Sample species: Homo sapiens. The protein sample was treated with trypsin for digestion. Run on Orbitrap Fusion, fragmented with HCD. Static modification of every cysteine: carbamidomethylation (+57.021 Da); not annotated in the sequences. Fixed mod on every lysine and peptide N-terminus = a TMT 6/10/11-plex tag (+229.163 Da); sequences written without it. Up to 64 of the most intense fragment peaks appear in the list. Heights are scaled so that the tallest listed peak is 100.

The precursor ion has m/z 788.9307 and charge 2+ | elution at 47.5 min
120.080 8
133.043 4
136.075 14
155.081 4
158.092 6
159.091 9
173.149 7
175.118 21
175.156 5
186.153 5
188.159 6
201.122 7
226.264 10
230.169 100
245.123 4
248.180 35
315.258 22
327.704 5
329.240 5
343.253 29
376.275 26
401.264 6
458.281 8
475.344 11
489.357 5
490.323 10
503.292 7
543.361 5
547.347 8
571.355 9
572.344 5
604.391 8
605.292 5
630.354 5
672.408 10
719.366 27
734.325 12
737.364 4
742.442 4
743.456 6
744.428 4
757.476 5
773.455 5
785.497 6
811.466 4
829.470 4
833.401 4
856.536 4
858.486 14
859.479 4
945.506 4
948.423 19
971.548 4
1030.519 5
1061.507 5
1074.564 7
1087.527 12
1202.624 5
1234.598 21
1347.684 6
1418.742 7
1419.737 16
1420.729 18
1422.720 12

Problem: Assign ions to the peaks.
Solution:
| m/z | ion |
|---|---|
| 120.08 | F immonium |
| 158.09 | y(1)-NH3 |
| 175.12 | y(1) |
| 230.17 | tag ion |
| 245.12 | y(2)-NH3 |
| 315.26 | a(1) |
| 343.25 | b(1) |
| 490.32 | b(2) |
| 503.29 | y(4) |
| 547.35 | b(3) |
| 719.37 | y(6) |
| 743.46 | b(5) |
| 858.49 | b(6) |
| 945.51 | b(7) |
| 1030.52 | y(9) |
| 1074.56 | b(8) |
| 1087.53 | y(10) |
| 1202.62 | b(9) |
| 1234.60 | y(11) |

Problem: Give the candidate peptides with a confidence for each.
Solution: LFGPVDSEQLSR
Assignment confidence: 99%

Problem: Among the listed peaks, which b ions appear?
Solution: b1, b2, b3, b5, b6, b7, b8 and b9.

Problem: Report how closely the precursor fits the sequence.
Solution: Expected m/z 788.9303; deviation +0.6 ppm.

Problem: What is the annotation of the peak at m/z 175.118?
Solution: m/z 175.118, ion y(1), the last residue (R), charge 1+.